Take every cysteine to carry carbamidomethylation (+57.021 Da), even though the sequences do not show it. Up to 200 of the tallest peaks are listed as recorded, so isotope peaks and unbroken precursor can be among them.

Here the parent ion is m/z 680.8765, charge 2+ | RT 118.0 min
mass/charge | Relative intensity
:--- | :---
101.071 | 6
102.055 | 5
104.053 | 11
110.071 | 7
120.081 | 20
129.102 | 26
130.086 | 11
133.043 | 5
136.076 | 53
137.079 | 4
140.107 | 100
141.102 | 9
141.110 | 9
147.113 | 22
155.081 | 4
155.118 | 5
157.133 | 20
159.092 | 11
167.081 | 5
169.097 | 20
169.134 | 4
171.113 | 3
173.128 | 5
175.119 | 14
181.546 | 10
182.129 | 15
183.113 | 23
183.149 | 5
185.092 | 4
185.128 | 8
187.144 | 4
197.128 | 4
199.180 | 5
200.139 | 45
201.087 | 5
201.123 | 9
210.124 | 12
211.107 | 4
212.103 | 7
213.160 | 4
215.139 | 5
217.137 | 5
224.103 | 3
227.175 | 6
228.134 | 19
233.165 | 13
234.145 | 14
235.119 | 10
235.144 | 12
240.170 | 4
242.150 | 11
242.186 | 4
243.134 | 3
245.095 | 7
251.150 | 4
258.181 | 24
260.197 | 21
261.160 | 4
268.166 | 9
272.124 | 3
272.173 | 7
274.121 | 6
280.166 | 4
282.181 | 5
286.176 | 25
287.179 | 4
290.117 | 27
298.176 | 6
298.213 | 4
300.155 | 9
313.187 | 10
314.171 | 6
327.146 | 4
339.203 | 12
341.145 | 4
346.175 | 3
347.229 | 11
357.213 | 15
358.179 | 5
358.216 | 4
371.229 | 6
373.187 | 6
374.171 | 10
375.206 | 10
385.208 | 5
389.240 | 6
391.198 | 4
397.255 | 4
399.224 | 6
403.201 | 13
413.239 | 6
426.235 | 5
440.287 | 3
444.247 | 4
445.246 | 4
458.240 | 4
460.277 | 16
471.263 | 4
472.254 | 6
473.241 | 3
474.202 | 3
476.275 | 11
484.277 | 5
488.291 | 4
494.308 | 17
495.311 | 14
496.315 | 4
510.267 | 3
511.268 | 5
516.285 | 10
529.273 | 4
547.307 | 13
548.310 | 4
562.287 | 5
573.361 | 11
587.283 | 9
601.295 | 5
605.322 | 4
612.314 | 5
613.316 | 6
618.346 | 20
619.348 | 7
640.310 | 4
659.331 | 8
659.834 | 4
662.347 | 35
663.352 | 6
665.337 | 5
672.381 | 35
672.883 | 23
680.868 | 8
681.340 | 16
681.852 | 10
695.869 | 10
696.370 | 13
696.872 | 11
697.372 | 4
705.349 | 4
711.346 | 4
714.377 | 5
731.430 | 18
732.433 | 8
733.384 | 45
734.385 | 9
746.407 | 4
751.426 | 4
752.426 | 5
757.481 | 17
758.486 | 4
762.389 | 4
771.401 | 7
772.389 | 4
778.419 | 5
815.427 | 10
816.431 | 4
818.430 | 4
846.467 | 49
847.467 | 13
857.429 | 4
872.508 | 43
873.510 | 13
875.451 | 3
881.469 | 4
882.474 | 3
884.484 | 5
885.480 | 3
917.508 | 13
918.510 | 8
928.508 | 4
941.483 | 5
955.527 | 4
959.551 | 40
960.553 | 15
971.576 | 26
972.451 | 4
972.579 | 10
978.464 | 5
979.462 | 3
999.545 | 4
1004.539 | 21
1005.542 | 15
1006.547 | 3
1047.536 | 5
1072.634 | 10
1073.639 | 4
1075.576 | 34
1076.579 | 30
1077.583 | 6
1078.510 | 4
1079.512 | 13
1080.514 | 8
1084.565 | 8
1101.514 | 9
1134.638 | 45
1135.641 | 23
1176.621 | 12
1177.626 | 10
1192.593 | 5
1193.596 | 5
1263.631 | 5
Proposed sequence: K[Propionyl]TASWLAAELSK - 0.90
Modified residues: propionylation on K1; Mass error: -1.0 ppm; Explained intensity: 23%; Backbone bonds with an ion: 11 of 11
Assigned peaks:
| m/z | ion |
|---|---|
| 102.055 | imm. E |
| 129.102 | y1-H2O+ |
| 130.086 | y1-NH3+ |
| 147.113 | y1+ |
| 157.133 | a1+ |
| 159.092 | imm. W |
| 234.145 | y2+ |
| 258.181 | a2+ |
| 268.166 | b2-H2O+ |
| 272.124 | internal AAE |
| 286.176 | b2+ |
| 287.179 | b2+ isotope |
| 314.171 | internal AEL |
| 339.203 | b3-H2O+ |
| 347.229 | y3+ |
| 357.213 | b3+ |
| 358.216 | b3+ isotope |
| 385.208 | internal LAAE |
| 426.235 | b4-H2O+ |
| 444.247 | b4+ |
| 458.240 | internal ASWL |
| 476.275 | y4+ |
| 547.307 | y5+ |
| 548.310 | y5+ isotope |
| 612.314 | b5-H2O+ |
| 618.346 | y6+ |
| 619.348 | y6+ isotope |
| 731.430 | y7+ |
| 732.433 | y7+ isotope |
| 917.508 | y8+ |
| 918.510 | y8+ isotope |
| 1004.539 | y9+ |
| 1005.542 | y9+ isotope |
| 1006.547 | y9+ 2nd isotope |
| 1075.576 | y10+ |
| 1076.579 | y10+ isotope |
| 1077.583 | y10+ 2nd isotope |
| 1176.621 | y11+ |
| 1177.626 | y11+ isotope |

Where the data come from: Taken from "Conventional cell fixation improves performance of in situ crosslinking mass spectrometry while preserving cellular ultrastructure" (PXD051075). Species in the dataset: Escherichia coli and Homo sapiens. Conditions of this sample: strain: A549; material: cells; treatment: no fixation; dose: 1 mM labeling reagent; time: 30 min labeling; medium: Ham's F-12K with 10% FBS. The protease here was trypsin. MS2 spectra: HCD, acquired on Orbitrap Eclipse.